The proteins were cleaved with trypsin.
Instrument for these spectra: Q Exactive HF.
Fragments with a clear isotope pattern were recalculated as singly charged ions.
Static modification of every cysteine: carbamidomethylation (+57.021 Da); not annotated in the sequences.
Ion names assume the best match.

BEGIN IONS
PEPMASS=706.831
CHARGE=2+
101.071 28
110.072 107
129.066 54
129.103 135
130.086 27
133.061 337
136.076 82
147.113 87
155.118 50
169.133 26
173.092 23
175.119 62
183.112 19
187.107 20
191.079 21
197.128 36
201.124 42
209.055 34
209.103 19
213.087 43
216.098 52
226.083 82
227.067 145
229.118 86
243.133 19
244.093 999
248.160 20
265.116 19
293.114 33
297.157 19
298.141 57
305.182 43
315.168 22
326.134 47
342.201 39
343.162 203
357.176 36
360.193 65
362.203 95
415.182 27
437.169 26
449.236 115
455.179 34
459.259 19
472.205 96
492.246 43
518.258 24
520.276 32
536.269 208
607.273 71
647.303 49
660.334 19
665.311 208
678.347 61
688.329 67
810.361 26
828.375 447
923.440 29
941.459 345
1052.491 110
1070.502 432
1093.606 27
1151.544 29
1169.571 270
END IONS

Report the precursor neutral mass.
1411.647 Da. Working: subtract the proton mass 1.00728 from the m/z, then multiply by 2.

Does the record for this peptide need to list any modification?
No reportable modification.

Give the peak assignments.
147.113 is y1, 248.160 is y2, 305.182 is y3, 362.203 is y4, 449.236 is y5, 536.269 is y6, 665.311 is y7, 828.375 is y8, 941.459 is y9, 1070.502 is y10, 1169.571 is y11, 244.093 is b2, 343.162 is b3, 472.205 is b4, 129.103 is y1-H2O, 130.086 is y1-NH3, 518.258 is y6-H2O, 647.303 is y7-H2O, 810.361 is y8-H2O, 923.440 is y9-H2O, 1052.491 is y10-H2O, 226.083 is b2-H2O, 227.067 is b2-NH3, 326.134 is b3-NH3, 455.179 is b4-NH3, 216.098 is a2, 315.168 is a3, 201.124 is int VE-CO, 229.118 is int VE, 243.133 is int EL, 293.114 is int YE, 342.201 is int VEL, 357.176 is int QVE, 101.071 is Q immonium, 136.076 is Y immonium

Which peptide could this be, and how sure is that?
DQVELYESSGGTK
Certainty: firm, 99%

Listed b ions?
b2, b3 and b4.

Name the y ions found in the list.
y1, y2, y3, y4, y5, y6, y7, y8, y9, y10 and y11.

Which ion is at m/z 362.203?
It is y4 at m/z 362.203: the last 4 residues (GGTK), charge 1+.